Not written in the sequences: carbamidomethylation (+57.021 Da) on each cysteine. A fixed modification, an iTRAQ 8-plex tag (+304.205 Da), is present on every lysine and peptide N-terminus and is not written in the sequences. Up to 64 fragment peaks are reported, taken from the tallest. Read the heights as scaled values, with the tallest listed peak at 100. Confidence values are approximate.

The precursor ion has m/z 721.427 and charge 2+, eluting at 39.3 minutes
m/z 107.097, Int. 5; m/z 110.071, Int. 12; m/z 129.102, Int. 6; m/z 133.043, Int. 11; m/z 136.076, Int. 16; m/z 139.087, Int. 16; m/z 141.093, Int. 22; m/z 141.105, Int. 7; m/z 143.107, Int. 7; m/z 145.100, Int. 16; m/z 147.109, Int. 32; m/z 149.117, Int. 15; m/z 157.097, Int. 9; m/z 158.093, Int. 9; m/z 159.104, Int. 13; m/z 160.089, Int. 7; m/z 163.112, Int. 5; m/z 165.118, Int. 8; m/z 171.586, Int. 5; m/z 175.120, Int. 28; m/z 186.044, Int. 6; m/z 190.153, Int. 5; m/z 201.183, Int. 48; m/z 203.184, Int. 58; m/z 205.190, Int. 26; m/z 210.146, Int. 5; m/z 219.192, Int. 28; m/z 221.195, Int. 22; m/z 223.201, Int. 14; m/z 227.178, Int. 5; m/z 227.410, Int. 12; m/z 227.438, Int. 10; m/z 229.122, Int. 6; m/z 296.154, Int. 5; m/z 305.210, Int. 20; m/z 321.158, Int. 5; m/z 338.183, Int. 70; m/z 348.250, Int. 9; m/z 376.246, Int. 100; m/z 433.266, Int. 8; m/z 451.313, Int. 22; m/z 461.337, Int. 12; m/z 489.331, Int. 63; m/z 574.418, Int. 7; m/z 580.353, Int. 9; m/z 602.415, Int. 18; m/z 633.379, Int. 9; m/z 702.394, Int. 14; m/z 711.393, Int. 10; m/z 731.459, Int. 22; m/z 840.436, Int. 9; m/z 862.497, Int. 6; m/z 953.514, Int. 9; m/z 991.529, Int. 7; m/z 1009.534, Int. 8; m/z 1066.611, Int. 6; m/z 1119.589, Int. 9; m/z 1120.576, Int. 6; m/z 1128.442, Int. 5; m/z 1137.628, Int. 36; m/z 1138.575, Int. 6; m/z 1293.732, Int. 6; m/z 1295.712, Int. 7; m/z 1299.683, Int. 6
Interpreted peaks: 451.313 -> y1 +K, 580.353 -> y2 +E, 711.393 -> y3 +M, 840.436 -> y4 +E, 953.514 -> y5 +I, 1066.611 -> y6 +L, 376.246 -> b1 +A, 489.331 -> b2 +L, 602.415 -> b3 +I, 731.459 -> b4 +E, 862.497 -> b5 +M, 991.529 -> b6 +E, 348.250 -> a1, 461.337 -> a2, 574.418 -> a3, 305.210 -> whole tag
Matches:
  ALIEMEK (confidence 0.99)
Mods: only the fixed ones
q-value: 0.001
Order not shown by the fragments: none

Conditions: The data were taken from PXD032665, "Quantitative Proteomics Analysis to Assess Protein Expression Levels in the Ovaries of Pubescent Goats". The sample was obtained from Capra hircus. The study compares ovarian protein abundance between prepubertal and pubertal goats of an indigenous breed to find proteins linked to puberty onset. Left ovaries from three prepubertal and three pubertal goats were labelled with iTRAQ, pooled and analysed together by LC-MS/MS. The sample: strain: Anhui white goat; material: ovary; itraq mix: prepubertal and pubertal ovaries. Protease for the digest: trypsin. Analysis was carried out on Q Exactive HF.